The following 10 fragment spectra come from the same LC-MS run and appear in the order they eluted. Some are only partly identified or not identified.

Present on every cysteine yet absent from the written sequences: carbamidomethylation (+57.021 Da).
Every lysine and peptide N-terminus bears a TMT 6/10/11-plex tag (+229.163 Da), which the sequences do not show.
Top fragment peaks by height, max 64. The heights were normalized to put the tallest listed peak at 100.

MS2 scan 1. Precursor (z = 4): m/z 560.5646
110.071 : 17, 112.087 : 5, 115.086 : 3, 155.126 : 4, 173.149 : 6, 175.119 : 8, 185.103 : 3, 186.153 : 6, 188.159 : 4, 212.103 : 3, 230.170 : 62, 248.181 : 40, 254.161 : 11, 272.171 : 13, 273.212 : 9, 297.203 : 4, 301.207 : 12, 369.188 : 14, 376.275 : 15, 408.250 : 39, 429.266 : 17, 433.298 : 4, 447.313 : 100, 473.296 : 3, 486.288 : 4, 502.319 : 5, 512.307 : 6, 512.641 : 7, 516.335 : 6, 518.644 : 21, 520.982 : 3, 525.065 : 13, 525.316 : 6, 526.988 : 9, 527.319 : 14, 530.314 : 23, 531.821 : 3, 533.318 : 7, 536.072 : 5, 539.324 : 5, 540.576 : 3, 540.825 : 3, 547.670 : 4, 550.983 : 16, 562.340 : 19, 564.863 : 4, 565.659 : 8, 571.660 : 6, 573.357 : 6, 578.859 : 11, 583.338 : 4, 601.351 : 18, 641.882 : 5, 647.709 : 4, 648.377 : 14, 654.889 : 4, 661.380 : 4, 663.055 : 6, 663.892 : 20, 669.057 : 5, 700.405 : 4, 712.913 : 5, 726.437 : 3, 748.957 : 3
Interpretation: unidentified

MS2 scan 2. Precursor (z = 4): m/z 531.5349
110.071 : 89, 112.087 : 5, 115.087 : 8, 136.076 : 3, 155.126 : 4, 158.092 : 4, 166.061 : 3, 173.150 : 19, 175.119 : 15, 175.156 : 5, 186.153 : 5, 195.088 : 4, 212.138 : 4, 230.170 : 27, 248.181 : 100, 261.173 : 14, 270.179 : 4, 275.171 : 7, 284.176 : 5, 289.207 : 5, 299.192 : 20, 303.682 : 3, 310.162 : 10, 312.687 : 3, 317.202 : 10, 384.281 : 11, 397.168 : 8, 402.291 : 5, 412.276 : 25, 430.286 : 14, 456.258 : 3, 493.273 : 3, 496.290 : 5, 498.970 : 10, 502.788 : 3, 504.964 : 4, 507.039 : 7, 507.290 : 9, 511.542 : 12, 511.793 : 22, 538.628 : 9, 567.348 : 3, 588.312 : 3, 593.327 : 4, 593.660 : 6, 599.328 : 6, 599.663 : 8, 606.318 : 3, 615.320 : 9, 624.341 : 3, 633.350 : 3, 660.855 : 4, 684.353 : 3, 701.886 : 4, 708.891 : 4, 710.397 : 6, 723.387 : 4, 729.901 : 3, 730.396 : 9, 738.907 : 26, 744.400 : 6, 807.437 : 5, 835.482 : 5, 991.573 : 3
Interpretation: not identified

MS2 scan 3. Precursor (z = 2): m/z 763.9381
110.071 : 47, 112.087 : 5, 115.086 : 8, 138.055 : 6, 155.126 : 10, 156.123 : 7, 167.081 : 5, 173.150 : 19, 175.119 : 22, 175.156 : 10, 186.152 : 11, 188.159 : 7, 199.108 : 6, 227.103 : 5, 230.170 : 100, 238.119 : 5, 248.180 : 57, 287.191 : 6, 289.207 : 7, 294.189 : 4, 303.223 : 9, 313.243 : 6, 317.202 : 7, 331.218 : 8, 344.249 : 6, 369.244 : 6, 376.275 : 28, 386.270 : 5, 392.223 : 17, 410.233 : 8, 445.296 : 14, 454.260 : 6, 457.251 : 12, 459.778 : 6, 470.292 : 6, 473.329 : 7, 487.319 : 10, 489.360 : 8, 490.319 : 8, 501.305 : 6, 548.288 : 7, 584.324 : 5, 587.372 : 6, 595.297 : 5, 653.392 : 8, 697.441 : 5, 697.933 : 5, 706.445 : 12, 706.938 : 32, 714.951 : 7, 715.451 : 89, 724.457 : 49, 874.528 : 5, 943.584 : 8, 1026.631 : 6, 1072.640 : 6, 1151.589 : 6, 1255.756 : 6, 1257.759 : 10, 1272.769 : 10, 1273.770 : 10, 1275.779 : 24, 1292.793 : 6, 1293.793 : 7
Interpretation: TRPS[+79.9663]STVIK [25%] / TRPSS[+79.9663]TVIK [15%] / TRPSST[+79.9663]VIK [10%]
Localization is not certain.
Marked peaks, taking the likeliest candidate: immonium R-NH3 (112.087), whole tag (230.170), a1 (303.223), b1 (331.218), y1 (376.275), b2-NH3 (470.292), b2 (487.319), y2 (489.360), b4-H3PO4 (653.392), parent-H3PO4²⁺ (714.951)

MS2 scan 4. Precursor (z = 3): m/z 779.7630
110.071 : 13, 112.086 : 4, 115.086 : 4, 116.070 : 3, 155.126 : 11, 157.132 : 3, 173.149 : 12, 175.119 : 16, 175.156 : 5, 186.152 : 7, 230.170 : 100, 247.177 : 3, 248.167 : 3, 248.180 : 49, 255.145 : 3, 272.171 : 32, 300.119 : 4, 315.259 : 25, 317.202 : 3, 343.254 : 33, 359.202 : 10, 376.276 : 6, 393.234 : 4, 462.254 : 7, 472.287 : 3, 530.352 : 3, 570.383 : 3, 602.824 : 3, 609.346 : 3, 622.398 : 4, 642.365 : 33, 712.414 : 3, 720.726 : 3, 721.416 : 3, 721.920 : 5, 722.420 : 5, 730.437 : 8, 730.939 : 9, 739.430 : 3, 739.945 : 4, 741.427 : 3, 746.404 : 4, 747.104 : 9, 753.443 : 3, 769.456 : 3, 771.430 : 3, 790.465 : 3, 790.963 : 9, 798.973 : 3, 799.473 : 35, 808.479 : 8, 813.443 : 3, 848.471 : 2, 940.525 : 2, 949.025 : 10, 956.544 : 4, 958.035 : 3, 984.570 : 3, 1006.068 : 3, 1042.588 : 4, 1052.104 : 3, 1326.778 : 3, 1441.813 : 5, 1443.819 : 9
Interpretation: LPSDPQESTKKS[+79.9663]PR [55%] / LPSDPQES[+79.9663]TKKSPR [25%] / LPSDPQEST[+79.9663]KKSPR [15%]
Localization is not certain.
Protein's organism: Homo sapiens
Marked peaks, taking the likeliest candidate: immonium R-NH3 (112.086), y1 (175.119), whole tag (230.170), y2-NH3 (255.145), y2 (272.171), internal-PSD (300.119), a1 (315.259), b1 (343.254), y7-H3PO4²⁺ (622.398), b4 (642.365), parent-H3PO4³⁺ (747.104), b10²⁺ (771.430), y10-H3PO4²⁺ (799.473), y13-H3PO4²⁺ (949.025), b12-H3PO4²⁺ (984.570)

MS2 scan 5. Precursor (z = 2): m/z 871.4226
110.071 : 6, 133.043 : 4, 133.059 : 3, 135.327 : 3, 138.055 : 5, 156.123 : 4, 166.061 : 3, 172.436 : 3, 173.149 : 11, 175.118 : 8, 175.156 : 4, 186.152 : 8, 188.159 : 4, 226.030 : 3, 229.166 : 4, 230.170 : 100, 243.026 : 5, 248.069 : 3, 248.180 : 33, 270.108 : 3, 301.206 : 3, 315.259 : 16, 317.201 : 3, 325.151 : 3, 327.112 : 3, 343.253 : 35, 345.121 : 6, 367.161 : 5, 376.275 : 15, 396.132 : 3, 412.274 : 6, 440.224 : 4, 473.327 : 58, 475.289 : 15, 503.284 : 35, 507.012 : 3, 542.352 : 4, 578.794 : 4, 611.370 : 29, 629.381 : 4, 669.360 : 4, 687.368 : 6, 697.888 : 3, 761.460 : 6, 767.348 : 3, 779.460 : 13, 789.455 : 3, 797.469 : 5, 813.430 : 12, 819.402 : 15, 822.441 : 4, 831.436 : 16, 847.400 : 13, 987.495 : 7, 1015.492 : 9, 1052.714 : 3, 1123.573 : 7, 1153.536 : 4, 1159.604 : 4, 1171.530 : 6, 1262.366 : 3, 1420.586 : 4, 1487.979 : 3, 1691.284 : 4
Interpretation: LCPSCPASS[+79.9663]PK [90%] / LCPSCPAS[+79.9663]SPK [5%]
Localization is not certain.
PTMs: phosphorylation on S9 | Protein's organism: Homo sapiens | Order not shown by the fragments: P3-S4, P6-A7, S8-S9
Marked peaks, taking the likeliest candidate: immonium C(cam) (133.043), whole tag (230.170), a1 (315.259), internal-CPS-H2O (327.112), b1 (343.253), internal-CPS (345.121), y1 (376.275), y2 (473.327), a2 (475.289), b2 (503.284), y3-H3PO4 (542.352), y4-H3PO4 (629.381), b4-H2O (669.360), b4 (687.368), y6-H3PO4 (797.469), a5 (819.402), parent-H3PO4²⁺ (822.441), b5 (847.400), a7 (987.495), b7 (1015.492)

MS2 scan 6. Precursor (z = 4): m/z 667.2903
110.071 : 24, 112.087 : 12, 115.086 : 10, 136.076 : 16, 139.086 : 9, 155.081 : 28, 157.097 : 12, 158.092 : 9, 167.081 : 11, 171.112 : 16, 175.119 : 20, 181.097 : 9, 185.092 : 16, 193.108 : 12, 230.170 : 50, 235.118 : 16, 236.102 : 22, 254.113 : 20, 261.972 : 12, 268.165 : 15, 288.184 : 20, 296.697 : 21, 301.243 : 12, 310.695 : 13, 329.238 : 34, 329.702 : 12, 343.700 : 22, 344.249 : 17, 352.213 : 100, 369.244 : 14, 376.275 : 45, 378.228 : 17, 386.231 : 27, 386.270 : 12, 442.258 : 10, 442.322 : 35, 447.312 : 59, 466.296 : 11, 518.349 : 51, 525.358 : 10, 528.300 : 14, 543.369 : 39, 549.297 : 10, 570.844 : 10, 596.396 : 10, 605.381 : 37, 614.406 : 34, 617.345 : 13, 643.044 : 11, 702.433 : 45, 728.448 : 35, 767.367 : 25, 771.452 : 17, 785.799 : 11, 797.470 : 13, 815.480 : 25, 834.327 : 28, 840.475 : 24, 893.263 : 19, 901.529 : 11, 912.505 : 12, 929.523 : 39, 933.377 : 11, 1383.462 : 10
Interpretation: no reliable match

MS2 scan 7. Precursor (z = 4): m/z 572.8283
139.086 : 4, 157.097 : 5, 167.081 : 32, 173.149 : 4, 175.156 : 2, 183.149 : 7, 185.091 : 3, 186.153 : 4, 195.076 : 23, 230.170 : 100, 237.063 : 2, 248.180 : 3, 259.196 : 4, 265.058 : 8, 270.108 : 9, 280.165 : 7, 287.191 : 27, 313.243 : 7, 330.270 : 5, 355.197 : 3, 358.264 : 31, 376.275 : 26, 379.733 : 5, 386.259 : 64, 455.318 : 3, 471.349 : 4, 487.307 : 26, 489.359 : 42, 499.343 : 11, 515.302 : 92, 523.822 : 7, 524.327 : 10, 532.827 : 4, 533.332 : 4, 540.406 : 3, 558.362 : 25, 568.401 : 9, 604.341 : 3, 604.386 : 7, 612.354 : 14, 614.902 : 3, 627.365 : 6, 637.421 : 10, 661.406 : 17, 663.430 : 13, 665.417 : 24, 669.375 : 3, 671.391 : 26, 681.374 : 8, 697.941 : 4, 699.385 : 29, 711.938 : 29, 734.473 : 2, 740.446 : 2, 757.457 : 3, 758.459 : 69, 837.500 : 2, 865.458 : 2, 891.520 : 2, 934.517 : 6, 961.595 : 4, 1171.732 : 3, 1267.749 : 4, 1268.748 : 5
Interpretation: GVEPSPS[+79.9663]PIKPGDIK [99%]
PTMs: phosphorylation on S7 | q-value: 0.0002 | Protein's organism: Homo sapiens | Order not shown by the fragments: P6-S7
Marked peaks: internal-PS-CO (157.097), internal-PS-H2O (167.081), internal-PS (185.091), whole tag (230.170), internal-PS[+79.9663]-CO (237.063), a1 (259.196), internal-PS[+79.9663] (265.058), internal-PGD (270.108), b1 (287.191), a2 (358.264), y1 (376.275), y5²⁺ (379.733), b2 (386.259), internal-KP (455.318), y2-H2O (471.349), a3 (487.307), y2 (489.359), b3 (515.302), y6²⁺ (558.362), internal-PIK (568.401), y3 (604.386), b4 (612.354), y7²⁺ (614.902), internal-KPGD (627.365), y4 (661.406), y8²⁺ (663.430), a5 (671.391), b5-H2O (681.374), y9-H3PO4²⁺ (697.941), b5 (699.385), y5-H2O (740.446), y5 (758.459), internal-PIKPGD (837.500), b7-H3PO4 (865.458)

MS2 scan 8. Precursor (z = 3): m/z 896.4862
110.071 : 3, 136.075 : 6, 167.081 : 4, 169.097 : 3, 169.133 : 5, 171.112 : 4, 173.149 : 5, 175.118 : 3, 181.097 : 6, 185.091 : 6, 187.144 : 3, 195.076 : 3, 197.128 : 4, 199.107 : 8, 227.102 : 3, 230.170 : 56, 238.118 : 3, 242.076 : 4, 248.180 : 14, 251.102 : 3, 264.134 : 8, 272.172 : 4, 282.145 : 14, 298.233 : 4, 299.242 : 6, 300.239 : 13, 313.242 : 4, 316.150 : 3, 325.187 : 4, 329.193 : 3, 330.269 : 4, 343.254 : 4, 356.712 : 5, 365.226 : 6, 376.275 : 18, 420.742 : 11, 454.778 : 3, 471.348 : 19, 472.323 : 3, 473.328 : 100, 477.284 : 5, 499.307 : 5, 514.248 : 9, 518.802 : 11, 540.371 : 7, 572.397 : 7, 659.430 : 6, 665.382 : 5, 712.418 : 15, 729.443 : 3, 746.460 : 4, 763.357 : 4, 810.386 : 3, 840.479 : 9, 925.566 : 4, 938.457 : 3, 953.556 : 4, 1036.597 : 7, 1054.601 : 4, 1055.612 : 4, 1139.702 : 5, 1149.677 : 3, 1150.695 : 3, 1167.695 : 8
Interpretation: EDLLPRTLGQLQPDELS[+79.9663]PK [60%]
Marked peaks: whole tag (230.170), y1 (376.275), y2 (473.328), b6²⁺ (477.284), b7-H2O²⁺ (518.802), a6 (925.566), b6 (953.556), b7-H2O (1036.597), b7 (1054.601), b7 iso1 (1055.612), a8 (1139.702), b8-H2O (1149.677), b8 (1167.695)

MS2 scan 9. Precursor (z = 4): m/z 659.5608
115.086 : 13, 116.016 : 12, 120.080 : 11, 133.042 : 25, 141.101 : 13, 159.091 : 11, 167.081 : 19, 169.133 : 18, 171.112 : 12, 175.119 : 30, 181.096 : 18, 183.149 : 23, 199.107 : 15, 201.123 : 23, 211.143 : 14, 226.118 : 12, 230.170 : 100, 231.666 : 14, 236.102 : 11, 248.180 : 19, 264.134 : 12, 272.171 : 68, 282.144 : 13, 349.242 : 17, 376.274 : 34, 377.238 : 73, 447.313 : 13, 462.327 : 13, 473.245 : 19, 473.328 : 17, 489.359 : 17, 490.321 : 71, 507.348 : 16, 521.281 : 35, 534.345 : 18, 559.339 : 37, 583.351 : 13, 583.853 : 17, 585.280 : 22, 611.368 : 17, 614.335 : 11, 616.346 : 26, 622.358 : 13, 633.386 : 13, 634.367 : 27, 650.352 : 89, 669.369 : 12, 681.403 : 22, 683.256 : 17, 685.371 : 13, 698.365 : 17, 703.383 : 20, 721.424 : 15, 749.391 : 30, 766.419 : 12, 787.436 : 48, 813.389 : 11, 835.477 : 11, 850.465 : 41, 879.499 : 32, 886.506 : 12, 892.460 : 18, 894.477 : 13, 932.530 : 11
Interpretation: FICVTPTTCSNTIDLPM[+15.9949]S[+79.9663]PR [90%]
PTMs: oxidation on M17 and phosphorylation on S18 | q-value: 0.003 | Protein's organism: Homo sapiens | Order not shown by the fragments: V4-T5, P6-L15, P16-S18
Marked peaks: immonium F (120.080), immonium C(cam) (133.042), y1 (175.119), whole tag (230.170), y2 (272.171), a1 (349.242), b1 (377.238), a2 (462.327), b2 (490.321), y5-H3PO4 (585.280), a3 (622.358), b3 (650.352), y5 (683.256), y6-H3PO4 (698.365), y7-H3PO4 (813.389), b5 (850.465)

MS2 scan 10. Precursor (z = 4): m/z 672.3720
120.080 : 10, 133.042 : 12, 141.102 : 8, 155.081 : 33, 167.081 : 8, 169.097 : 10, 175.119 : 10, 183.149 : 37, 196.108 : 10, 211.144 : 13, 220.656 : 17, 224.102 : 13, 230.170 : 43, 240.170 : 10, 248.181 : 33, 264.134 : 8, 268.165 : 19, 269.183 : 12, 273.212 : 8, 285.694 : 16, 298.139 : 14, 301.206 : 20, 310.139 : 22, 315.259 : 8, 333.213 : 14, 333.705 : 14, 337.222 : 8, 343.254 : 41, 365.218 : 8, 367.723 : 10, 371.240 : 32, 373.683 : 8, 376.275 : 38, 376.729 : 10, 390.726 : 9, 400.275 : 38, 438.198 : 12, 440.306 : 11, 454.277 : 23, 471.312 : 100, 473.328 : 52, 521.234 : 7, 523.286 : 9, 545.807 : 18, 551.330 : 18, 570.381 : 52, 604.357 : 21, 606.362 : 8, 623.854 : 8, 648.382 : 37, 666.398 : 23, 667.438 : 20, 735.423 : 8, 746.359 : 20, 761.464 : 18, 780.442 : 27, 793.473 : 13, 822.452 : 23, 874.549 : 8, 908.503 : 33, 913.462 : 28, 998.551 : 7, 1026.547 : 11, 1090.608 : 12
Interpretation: none found

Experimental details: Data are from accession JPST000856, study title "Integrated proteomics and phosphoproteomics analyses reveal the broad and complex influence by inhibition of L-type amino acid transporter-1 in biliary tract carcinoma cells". Sample organism: Homo sapiens. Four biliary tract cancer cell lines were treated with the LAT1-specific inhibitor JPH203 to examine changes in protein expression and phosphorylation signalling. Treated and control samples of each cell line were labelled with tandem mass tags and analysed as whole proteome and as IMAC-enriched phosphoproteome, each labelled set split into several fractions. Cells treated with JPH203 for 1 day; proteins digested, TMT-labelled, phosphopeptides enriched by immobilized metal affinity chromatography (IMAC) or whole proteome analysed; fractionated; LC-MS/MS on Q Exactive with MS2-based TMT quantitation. Sample details: strain: HuCCT1; material: biliary tract cancer cells; extract: IMAC phosphopeptide enrichment. Enzyme: trypsin. Spectrometer: Q Exactive.